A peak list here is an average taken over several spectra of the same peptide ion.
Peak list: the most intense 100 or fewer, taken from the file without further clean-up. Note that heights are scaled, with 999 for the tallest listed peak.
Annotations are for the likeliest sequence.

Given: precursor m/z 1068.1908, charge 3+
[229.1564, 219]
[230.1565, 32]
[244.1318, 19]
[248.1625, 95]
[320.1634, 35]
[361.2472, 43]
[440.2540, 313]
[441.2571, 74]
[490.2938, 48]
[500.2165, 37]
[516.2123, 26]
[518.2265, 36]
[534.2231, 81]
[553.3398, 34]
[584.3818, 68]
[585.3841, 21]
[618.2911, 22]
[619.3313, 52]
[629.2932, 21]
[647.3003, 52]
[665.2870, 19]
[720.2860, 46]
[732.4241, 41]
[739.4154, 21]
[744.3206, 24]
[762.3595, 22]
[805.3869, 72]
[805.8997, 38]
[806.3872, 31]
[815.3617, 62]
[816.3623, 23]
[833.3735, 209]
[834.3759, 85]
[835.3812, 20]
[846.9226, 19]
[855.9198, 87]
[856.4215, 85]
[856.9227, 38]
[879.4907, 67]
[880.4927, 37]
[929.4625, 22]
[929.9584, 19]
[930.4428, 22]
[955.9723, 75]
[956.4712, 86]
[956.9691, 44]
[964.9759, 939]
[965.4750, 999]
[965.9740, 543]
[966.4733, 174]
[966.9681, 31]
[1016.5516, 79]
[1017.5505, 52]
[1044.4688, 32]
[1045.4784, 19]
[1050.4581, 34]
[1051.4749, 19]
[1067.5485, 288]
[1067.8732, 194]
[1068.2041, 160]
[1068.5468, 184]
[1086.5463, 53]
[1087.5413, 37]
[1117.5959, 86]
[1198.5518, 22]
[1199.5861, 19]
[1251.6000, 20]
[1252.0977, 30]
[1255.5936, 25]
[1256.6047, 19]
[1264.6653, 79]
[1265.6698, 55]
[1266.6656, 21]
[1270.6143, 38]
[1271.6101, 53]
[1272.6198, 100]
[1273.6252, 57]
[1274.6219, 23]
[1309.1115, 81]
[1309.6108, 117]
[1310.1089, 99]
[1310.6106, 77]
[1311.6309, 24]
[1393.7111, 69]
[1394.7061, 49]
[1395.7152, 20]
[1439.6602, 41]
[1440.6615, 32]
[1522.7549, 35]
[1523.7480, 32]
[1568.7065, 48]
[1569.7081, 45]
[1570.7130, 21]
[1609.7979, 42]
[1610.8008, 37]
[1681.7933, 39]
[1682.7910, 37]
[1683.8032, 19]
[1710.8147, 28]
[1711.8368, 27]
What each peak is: y2 = 248.1625 | y3 = 361.2472 | y4 = 490.2938 | y5 = 619.3313 | y6 = 732.4241 | y7 = 879.4907 | y7^2 = 440.2540 | y8 = 1016.5516 | y9 = 1117.5959 | y10 = 1264.6653 | y11 = 1393.7111 | y12 = 1522.7549 | y13 = 1609.7979 | y13^2 = 805.3869 | y14 = 1710.8147 | y14^2 = 855.9198 | y15^2 = 929.4625 | y16^2 = 964.9759 | y2-H2O = 230.1565 | y14-H2O^2 = 846.9226 | y16-H2O^2 = 955.9723 | y22-NH3^2 = 1255.5936 | parent^3 = 1068.2041 | internal AFT = 320.1634 | y13^2+i = 805.8997 | y14^2+i = 856.4215 | y14^2+2i = 856.9227 | y7+i = 880.4927 | y15^2+i = 929.9584 | y16-H2O^2+i = 956.4712 | y16-H2O^2+2i = 956.9691 | y16^2+i = 965.4750 | y16^2+2i = 965.9740 | y16^2+3i = 966.4733 | y8+i = 1017.5505 | parent^3+i = 1068.5468 | y10+i = 1265.6698 | y10+2i = 1266.6656 | y11+i = 1394.7061 | y11+2i = 1395.7152 | y12+i = 1523.7480 | y13+i = 1610.8008 | y14+i = 1711.8368
Candidate peptides:
1. DGKYVLAGEGNK[Acetyl]AFTSEEFTHFLEELTK (0.40)
2. DGK[Acetyl]YVLAGEGNKAFTSEEFTHFLEELTK (0.40)
3. [Acetyl]-DGKYVLAGEGNKAFTSEEFTHFLEELTK (0.15)
Positional isomers that this scan does not fully resolve.
Source protein: Enolase (eno, P0A6P9)
Species: Escherichia coli

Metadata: Organism of origin: Escherichia coli. Precursor fragmentation: HCD.